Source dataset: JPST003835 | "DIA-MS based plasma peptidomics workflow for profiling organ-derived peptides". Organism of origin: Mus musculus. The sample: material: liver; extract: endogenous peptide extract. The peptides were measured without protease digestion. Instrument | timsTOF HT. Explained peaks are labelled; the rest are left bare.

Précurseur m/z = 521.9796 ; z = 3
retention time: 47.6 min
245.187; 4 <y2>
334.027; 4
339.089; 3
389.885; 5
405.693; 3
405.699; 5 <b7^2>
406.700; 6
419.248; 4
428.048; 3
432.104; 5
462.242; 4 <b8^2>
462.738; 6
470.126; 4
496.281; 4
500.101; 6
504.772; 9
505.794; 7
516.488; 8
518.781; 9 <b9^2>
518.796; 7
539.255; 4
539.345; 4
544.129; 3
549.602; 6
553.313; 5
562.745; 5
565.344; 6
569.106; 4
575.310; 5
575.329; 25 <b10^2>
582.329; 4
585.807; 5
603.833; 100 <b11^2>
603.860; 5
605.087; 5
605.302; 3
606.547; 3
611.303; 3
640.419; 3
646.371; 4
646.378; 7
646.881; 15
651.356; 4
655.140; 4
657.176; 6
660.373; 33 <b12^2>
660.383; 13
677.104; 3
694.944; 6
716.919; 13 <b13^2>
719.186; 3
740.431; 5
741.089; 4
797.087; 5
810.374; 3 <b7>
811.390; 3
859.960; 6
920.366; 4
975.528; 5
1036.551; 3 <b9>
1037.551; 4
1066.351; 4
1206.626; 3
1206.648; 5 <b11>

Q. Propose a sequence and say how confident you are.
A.
  AEQTHRSILLGLLL, probability 0.99